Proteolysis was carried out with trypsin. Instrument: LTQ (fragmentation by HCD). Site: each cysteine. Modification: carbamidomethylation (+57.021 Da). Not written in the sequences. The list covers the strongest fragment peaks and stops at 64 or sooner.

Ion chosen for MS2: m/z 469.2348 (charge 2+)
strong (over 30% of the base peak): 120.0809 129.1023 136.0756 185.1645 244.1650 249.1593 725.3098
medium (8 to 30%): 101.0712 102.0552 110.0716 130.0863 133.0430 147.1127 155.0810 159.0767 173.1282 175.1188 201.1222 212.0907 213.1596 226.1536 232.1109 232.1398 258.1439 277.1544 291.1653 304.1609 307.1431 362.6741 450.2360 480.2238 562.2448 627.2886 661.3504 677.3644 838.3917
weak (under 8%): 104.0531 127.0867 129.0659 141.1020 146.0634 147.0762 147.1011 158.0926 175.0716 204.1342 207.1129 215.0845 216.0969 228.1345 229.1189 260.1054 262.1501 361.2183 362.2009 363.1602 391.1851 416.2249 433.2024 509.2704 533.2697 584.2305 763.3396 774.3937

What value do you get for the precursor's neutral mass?
That works out to 936.455 Da: (m/z − 1.00728) × 2.

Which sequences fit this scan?
VLYEEER [confident, 99%]

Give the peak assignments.
ion	m/z
immonium E	102.0552
immonium Y	136.0756
y1-NH3	158.0926
y1	175.1188
a2	185.1645
b2	213.1596
y2	304.1609
y5++	363.1602
y3	433.2024
y4	562.2448
y5	725.3098
y6	838.3917

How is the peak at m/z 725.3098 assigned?
Peak at m/z 725.3098, assigned y5: the last 5 residues (YEEER), charge 1+.